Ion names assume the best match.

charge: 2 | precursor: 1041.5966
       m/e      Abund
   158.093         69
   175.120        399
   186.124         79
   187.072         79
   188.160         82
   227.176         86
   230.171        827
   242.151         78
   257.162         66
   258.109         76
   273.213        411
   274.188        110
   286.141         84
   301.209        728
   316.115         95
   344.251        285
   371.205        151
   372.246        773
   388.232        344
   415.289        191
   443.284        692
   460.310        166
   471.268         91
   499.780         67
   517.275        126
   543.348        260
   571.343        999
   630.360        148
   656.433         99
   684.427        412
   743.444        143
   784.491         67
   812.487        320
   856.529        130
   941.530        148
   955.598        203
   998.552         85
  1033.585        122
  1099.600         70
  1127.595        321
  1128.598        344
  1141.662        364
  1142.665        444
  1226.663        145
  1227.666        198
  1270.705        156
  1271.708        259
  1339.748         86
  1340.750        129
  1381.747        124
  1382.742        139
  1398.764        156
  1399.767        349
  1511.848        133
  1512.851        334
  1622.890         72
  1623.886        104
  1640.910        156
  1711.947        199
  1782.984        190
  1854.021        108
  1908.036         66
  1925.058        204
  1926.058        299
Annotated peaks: 175.120 (y1+ +R), 274.188 (y2+ +V), 388.232 (y3+ +N), 517.275 (y4+ +E), 630.360 (y5+ +L), 743.444 (y6+ +L), 856.529 (y7+ +L), 955.598 (y8+ +V), 1141.662 (y10+ +GE), 1270.705 (y11+ +E), 1398.764 (y12+ +Q), 1511.848 (y13+ +L), 301.209 (b1+ +[TMT6plex]-A), 372.246 (b2+ +A), 443.284 (b3+ +A), 571.343 (b4+ +Q), 684.427 (b5+ +L), 812.487 (b6+ +Q), 941.530 (b7+ +E), 998.552 (b8+ +G), 1127.595 (b9+ +E), 1226.663 (b10+ +V), 1339.748 (b11+ +L), 158.093 (y1-NH3+), 257.162 (y2-NH3+), 371.205 (y3-NH3+), 1381.747 (y12-NH3+), 1622.890 (y14-NH3+), 273.213 (a1+), 344.251 (a2+), 415.289 (a3+), 543.348 (a4+), 656.433 (a5+), 784.491 (a6+), 1099.600 (a9+), 187.072 (internal-EG), 227.176 (internal-LL), 242.151 (internal-QL), 258.109 (internal-QE), 286.141 (internal-GEV), 316.115 (internal-EGE), 230.171 (whole tag), 1128.598 (b9+ iso1), 1142.665 (y10+ iso1), 1227.666 (b10+ iso1), 1340.750 (b11+ iso1), 1382.742 (y12-NH3+ iso1), 1623.886 (y14-NH3+ iso1)
First choice: [TMT6plex]-AAAQLQEGEVLLLENVR - 0.99
Monoisotopic mass: 2081.1684 Da; Share of listed intensity explained: 81%; From protein: Phosphoglycerate kinase (pgk, B8FXW2); Residues: 104-120; Taxon: Desulfitobacterium hafniense; Neutral mass: 2081.179 Da; Order not shown by the fragments: none

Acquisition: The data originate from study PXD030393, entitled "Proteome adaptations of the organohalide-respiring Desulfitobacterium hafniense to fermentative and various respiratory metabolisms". The sample was taken from Desulfitobacterium hafniense DCB-2. Experimental condition: strain: DCB-2; material: cells; extract: OFF-Gel peptide fraction; fraction: 01. Cleavage enzyme: trypsin. Acquired on Orbitrap Fusion Lumos with HCD.